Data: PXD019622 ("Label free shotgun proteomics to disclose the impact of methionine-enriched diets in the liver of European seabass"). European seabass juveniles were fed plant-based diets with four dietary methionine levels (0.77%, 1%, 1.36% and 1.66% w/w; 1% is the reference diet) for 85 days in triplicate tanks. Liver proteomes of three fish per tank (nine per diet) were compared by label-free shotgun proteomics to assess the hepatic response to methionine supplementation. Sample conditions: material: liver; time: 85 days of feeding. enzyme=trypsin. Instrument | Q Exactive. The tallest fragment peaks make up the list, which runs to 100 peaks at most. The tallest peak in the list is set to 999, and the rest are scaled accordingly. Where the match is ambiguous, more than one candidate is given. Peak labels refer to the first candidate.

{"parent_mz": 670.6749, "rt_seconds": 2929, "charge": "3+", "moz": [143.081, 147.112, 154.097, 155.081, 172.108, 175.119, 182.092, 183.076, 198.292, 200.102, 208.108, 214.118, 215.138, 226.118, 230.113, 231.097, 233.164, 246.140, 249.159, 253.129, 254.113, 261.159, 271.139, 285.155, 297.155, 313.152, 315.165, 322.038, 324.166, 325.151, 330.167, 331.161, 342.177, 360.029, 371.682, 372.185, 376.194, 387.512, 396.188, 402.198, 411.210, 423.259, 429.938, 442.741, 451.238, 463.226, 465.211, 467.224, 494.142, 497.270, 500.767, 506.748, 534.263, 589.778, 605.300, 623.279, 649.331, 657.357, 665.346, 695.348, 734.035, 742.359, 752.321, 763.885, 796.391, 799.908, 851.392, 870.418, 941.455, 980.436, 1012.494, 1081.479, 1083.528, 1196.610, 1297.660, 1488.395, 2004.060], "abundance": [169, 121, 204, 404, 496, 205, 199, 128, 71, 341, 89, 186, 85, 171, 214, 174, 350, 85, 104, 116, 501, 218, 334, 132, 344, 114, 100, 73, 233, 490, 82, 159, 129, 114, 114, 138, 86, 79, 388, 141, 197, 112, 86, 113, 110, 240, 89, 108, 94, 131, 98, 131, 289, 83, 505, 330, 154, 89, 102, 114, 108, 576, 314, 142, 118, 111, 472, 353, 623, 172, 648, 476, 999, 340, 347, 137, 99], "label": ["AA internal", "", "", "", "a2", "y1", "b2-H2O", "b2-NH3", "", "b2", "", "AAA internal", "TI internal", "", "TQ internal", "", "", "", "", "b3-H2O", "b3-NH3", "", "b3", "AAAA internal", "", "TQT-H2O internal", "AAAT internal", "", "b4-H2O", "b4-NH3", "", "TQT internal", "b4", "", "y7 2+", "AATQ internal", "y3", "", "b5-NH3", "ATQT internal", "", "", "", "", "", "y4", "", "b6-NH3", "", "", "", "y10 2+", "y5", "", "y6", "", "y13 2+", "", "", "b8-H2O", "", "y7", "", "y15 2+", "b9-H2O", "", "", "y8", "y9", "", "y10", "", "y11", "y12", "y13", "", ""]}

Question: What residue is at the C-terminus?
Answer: Arginine, written R.

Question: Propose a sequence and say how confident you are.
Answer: QAAAAATQTIAAAQHAASSNR - very strong, 99%